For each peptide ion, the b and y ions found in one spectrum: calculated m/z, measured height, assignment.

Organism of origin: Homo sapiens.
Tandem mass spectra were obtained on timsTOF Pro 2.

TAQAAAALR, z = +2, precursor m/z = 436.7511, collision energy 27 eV
288.203 11 y2
301.151 2 b3
359.240 14 y3
430.277 15 y4
501.314 26 y5
572.352 100 y6
700.410 52 y7
771.447 5 y8

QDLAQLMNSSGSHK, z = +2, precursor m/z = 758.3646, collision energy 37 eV
244.093 71 b2
357.177 97 b3
371.204 31 y3
428.214 81 b4
428.225 74 y4
515.257 100 y5
556.273 65 b5
602.289 60 y6
669.357 34 b6
716.332 91 y7
800.397 41 b7
847.373 69 y8
960.457 66 y9
1088.504 53 b10
1088.515 44 y10

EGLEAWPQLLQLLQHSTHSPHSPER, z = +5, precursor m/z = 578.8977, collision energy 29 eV
313.156 56 y5^2
361.683 71 y6^2
488.246 14 y4
500.235 44 b5
524.252 30 y9^2
636.297 60 y11^2
686.314 29 b6
700.327 100 y12^2
722.358 13 y6
809.390 28 y7
813.411 14 y14^2
877.440 55 y15^2

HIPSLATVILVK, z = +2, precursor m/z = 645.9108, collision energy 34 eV
251.150 100 b2
435.235 64 b4
472.349 58 y4
672.465 35 y6
743.503 26 y7
819.472 36 b8
1040.671 65 y10

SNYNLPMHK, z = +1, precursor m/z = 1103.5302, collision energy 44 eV
512.265 97 y4
592.273 85 b5
625.349 100 y5
689.325 18 b6
902.455 52 y7

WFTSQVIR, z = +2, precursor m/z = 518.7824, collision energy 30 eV
288.203 9 y2
334.155 43 b2
387.271 14 y3
435.203 18 b3
515.330 8 y4
602.362 60 y5
703.410 100 y6
850.478 32 y7

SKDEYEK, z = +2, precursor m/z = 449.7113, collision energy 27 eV
276.155 15 y2
331.161 88 b3
439.219 87 y3
460.204 66 b4
568.261 46 y4
623.267 30 b5
683.288 100 y5
752.310 11 b6
811.383 11 y6

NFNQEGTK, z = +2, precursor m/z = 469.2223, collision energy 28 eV
248.160 70 y2
305.182 62 y3
434.225 22 y4
562.283 97 y5
633.263 9 b5
676.326 100 y6
823.394 23 y7

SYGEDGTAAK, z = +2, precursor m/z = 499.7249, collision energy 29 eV
251.103 43 b2
289.187 35 y3
308.124 42 b3
447.256 40 y5
562.283 19 y6
691.326 20 y7
748.347 100 y8

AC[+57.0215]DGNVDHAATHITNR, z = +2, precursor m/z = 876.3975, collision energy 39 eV
390.210 22 y3
503.294 80 y4
617.235 26 b6
640.353 52 y5
732.262 91 b7
812.437 70 y7
883.474 28 y8
940.358 52 b9
1020.533 100 y9
1135.560 80 y10